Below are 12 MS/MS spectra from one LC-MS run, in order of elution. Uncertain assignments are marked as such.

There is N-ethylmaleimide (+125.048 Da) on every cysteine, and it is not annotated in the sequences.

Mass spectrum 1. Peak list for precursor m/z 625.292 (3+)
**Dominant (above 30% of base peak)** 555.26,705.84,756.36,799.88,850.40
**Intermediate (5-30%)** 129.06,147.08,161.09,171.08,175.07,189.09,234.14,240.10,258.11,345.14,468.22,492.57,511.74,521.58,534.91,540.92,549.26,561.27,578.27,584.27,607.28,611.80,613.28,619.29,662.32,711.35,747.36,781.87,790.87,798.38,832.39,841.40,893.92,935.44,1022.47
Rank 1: SSTSTSTSLSHSTSTSTSK (prob. 99%)
Fragment matches:
m/z 147.08: a2
m/z 161.09: internal-ST-28
m/z 171.08: internal-ST-18
m/z 175.07: b2
m/z 189.09: internal-ST
m/z 234.14: y2
m/z 258.11: b3-18
m/z 345.14: b4-18
m/z 468.22: y9^2
m/z 511.74: y10^2
m/z 611.80: y12^2
m/z 619.29: precursor-18^3
m/z 662.32: y13^2
m/z 705.84: y14^2
m/z 711.35: y7
m/z 747.36: y15-18^2
m/z 756.36: y15^2
m/z 790.87: y16-18^2
m/z 798.38: y8
m/z 799.88: y16^2
m/z 841.40: y17-18^2
m/z 850.40: y17^2
m/z 893.92: y18^2
m/z 935.44: y9
m/z 1022.47: y10

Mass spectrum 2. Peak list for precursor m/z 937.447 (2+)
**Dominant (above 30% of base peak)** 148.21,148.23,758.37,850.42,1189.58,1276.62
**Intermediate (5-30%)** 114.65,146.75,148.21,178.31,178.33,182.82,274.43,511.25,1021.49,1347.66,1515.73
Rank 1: SSPSPAASPAPTTQSASSSR (prob. 90%)
Fragment matches:
m/z 511.25: y10^2
m/z 758.37: y16^2
m/z 850.42: y18^2
m/z 1021.49: y10
m/z 1189.58: y12
m/z 1276.62: y13
m/z 1347.66: y14
m/z 1515.73: y16

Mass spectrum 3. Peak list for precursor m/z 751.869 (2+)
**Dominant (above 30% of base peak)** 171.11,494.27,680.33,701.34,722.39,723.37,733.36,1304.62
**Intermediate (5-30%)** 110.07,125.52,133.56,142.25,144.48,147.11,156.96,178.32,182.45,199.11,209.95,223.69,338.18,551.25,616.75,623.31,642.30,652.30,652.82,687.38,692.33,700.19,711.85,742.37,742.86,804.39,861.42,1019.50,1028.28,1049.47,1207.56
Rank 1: TPPSTSAGGIGDVSEK (prob. 45%); TPPSTSAGGLGDVSEK (prob. 45%)
Mass alone cannot separate the I and L versions.
Fragment matches, assuming the first:
m/z 147.11: y1
m/z 171.11: a2
m/z 199.11: b2
m/z 642.30: b7
m/z 652.82: y14^2
m/z 692.33: y15-18^2
m/z 701.34: y15^2
m/z 742.86: precursor-18^2
m/z 804.39: y8
m/z 861.42: y9
m/z 1019.50: y11
m/z 1207.56: y13
m/z 1304.62: y14

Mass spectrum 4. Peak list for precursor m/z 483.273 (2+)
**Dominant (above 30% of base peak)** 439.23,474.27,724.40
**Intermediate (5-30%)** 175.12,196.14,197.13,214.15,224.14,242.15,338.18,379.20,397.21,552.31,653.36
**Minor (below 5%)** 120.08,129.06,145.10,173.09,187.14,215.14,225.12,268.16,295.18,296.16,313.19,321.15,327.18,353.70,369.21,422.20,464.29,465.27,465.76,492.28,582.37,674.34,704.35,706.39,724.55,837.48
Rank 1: QIATITYR (prob. 99%)
Fragment matches:
m/z 145.10: internal-AT-28
m/z 173.09: internal-AT
m/z 175.12: y1
m/z 187.14: internal-TI-28
m/z 197.13: internal-TI-18
m/z 214.15: a2
m/z 215.14: internal-TI
m/z 224.14: b2-18
m/z 225.12: b2-17
m/z 242.15: b2
m/z 295.18: b3-18
m/z 296.16: b3-17
m/z 313.19: b3
m/z 321.15: y2-17
m/z 327.18: y5^2
m/z 338.18: y2
m/z 353.70: y6-18^2
m/z 397.21: b4-17
m/z 422.20: y3-17
m/z 439.23: y3
m/z 474.27: precursor-18^2
m/z 552.31: y4
m/z 653.36: y5
m/z 706.39: y6-18
m/z 724.40: y6
m/z 837.48: y7

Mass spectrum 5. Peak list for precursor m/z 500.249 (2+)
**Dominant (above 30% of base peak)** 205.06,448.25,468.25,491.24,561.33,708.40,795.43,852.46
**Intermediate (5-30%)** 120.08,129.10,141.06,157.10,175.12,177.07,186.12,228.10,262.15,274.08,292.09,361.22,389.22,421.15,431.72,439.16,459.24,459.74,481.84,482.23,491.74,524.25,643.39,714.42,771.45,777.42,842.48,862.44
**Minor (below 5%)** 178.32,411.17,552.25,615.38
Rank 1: M[+15.9949]GSFISVSR (prob. 99%)
Fragment matches:
m/z 120.08: immonium F
m/z 141.06: b2-64
m/z 175.12: y1
m/z 177.07: a2
m/z 205.06: b2
m/z 228.10: b3-64
m/z 262.15: y2
m/z 274.08: b3-18
m/z 292.09: b3
m/z 361.22: y3
m/z 389.22: y7-18^2
m/z 411.17: a4
m/z 421.15: b4-18
m/z 439.16: b4
m/z 448.25: y4
m/z 468.25: precursor-64^2
m/z 491.24: precursor-18^2
m/z 491.74: precursor-17^2
m/z 524.25: a5
m/z 552.25: b5
m/z 561.33: y5
m/z 708.40: y6
m/z 777.42: y7-18
m/z 795.43: y7
m/z 852.46: y8

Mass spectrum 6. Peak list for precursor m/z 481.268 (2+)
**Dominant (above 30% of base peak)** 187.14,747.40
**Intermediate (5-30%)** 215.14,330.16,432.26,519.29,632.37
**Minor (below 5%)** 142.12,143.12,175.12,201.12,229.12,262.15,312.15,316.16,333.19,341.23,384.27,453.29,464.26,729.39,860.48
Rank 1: TIDLSVASR (prob. 99%)
Fragment matches:
m/z 175.12: y1
m/z 187.14: a2
m/z 201.12: internal-LS
m/z 215.14: b2
m/z 229.12: internal-ID
m/z 262.15: y2
m/z 312.15: b3-18
m/z 316.16: y3-17
m/z 330.16: b3
m/z 333.19: y3
m/z 432.26: y4
m/z 519.29: y5
m/z 632.37: y6
m/z 729.39: y7-18
m/z 747.40: y7
m/z 860.48: y8

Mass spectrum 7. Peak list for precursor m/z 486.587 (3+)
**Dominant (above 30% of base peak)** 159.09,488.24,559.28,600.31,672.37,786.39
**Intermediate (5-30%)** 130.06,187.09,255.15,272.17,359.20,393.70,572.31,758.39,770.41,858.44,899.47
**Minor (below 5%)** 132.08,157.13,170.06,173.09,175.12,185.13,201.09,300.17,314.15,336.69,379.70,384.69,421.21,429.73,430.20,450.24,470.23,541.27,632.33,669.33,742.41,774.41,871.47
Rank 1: RGSEGIWLAESPR (prob. 99%)
Fragment matches:
m/z 157.13: internal-LA-28
m/z 159.09: immonium W
m/z 173.09: internal-AE-28
m/z 175.12: y1
m/z 185.13: internal-LA
m/z 201.09: internal-AE
m/z 255.15: y2-17
m/z 272.17: y2
m/z 300.17: internal-IW
m/z 336.69: y6^2
m/z 359.20: y3
m/z 384.69: b7-18^2
m/z 393.70: b7^2
m/z 421.21: y7-17^2
m/z 429.73: y7^2
m/z 430.20: b4
m/z 450.24: b8^2
m/z 470.23: y4-18
m/z 488.24: y4
m/z 541.27: y5-18
m/z 559.28: y5
m/z 572.31: a6
m/z 600.31: b6
m/z 672.37: y6
m/z 758.39: a7
m/z 786.39: b7
m/z 858.44: y7
m/z 871.47: a8
m/z 899.47: b8

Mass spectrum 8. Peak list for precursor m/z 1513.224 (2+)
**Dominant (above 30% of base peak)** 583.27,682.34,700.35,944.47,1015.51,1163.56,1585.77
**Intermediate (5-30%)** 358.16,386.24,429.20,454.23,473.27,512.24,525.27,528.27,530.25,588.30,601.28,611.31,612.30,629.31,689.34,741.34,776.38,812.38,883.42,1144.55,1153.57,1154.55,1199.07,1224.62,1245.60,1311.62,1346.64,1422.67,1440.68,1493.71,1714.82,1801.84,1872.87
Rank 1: AVEEVTAPVEQASEAPATTEAPASTDSPAAK (prob. 99%)
Fragment matches:
m/z 358.16: internal-VEE
m/z 386.24: y4
m/z 429.20: b4
m/z 454.23: internal-PVEQ
m/z 473.27: y5
m/z 525.27: internal-PVEQA
m/z 528.27: b5
m/z 588.30: y6
m/z 611.31: b6-18
m/z 612.30: internal-PVEQAS
m/z 629.31: b6
m/z 682.34: b7-18
m/z 689.34: y7
m/z 700.35: b7
m/z 776.38: y8
m/z 944.47: y10
m/z 1015.51: y11
m/z 1144.55: y12
m/z 1153.57: b11
m/z 1154.55: y24-18^2
m/z 1163.56: y24^2
m/z 1199.07: y25^2
m/z 1224.62: b12
m/z 1245.60: y13
m/z 1346.64: y14
m/z 1422.67: b14-18
m/z 1440.68: b14
m/z 1493.71: b15-18
m/z 1585.77: y17
m/z 1714.82: y18
m/z 1801.84: y19
m/z 1872.87: y20

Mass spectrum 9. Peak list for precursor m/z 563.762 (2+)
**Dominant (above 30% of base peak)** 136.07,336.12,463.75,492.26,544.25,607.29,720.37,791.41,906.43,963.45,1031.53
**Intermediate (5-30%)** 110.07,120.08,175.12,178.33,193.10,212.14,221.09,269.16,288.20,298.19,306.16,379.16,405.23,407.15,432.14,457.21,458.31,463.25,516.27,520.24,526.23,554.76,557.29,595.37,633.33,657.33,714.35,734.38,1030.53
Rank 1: YGDALDSVMR (prob. 99%)
Fragment matches:
m/z 136.07: immonium Y
m/z 175.12: y1
m/z 193.10: a2
m/z 221.09: b2
m/z 306.16: y2
m/z 336.12: b3
m/z 379.16: a4
m/z 405.23: y3
m/z 407.15: b4
m/z 492.26: y4
m/z 520.24: b5
m/z 554.76: precursor-18^2
m/z 607.29: y5
m/z 720.37: y6
m/z 791.41: y7
m/z 906.43: y8
m/z 963.45: y9

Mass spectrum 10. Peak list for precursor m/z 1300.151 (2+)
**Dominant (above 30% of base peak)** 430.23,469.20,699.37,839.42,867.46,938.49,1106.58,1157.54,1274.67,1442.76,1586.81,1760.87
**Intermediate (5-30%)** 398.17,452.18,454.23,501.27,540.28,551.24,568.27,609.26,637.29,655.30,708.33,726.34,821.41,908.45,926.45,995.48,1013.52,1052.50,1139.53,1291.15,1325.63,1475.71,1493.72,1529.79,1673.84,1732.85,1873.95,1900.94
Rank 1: NPDAAVSALSSGSPAPAPAAPAPTAPGEK (prob. 99%)
Fragment matches:
m/z 398.17: b4
m/z 430.23: y4
m/z 452.18: b5-17
m/z 454.23: internal-PDAAV
m/z 469.20: b5
m/z 501.27: y5
m/z 540.28: a6
m/z 551.24: b6-17
m/z 568.27: b6
m/z 637.29: b7-18
m/z 655.30: b7
m/z 699.37: y7
m/z 708.33: b8-18
m/z 726.34: b8
m/z 821.41: b9-18
m/z 839.42: b9
m/z 867.46: y9
m/z 908.45: b10-18
m/z 926.45: b10
m/z 938.49: y10
m/z 995.48: b11-18
m/z 1052.50: b12-18
m/z 1106.58: y12
m/z 1139.53: b13-18
m/z 1157.54: b13
m/z 1274.67: y14
m/z 1291.15: precursor-18^2
m/z 1325.63: b15
m/z 1442.76: y16
m/z 1475.71: b17-18
m/z 1493.72: b17
m/z 1529.79: y17
m/z 1586.81: y18
m/z 1673.84: y19
m/z 1732.85: b20
m/z 1760.87: y20
m/z 1873.95: y21
m/z 1900.94: b22

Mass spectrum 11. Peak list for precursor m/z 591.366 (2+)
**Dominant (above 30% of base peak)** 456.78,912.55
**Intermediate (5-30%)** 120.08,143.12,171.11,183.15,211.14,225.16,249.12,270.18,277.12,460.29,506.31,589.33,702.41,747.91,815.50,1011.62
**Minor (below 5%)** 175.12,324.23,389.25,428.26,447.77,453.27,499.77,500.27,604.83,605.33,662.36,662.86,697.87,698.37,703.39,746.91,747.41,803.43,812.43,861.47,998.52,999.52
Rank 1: AVVPLIEATIR (prob. 99%)
Fragment matches:
m/z 143.12: a2
m/z 171.11: b2
m/z 175.12: y1
m/z 183.15: internal-PL-28
m/z 211.14: internal-PL
m/z 270.18: b3
m/z 324.23: internal-PLI
m/z 389.25: y3
m/z 447.77: y8-18^2
m/z 453.27: internal-PLIE
m/z 456.78: y8^2
m/z 460.29: y4
m/z 506.31: y9^2
m/z 589.33: y5
m/z 702.41: y6
m/z 815.50: y7
m/z 912.55: y8
m/z 1011.62: y9

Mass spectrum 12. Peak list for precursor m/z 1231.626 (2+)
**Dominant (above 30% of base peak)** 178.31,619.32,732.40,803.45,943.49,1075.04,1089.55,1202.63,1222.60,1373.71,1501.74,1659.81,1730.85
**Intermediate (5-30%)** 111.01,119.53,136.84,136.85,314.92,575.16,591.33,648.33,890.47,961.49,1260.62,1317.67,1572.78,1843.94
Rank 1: [+42.0106]-ASLPAHLASAPSDLPPNACPLPR (prob. 90%)
Fragment matches:
m/z 591.33: a6
m/z 619.32: b6
m/z 732.40: b7
m/z 803.45: b8
m/z 890.47: b9
m/z 943.49: b10-18
m/z 1075.04: y20^2
m/z 1089.55: y9
m/z 1202.63: y10
m/z 1260.62: b13
m/z 1317.67: y11
m/z 1373.71: b14
m/z 1501.74: y13
m/z 1572.78: y14
m/z 1659.81: y15
m/z 1730.85: y16
m/z 1843.94: y17

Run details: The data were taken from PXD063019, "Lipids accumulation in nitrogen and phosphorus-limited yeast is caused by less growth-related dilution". The study covers Yarrowia lipolytica and Rhodotorula toruloides. Recorded for this sample: strain: IFO0880; material: cells; method: label-free data-dependent acquisition, Orbitrap Fusion Lumos. Proteolysis was carried out with trypsin. Fragmentation used: HCD.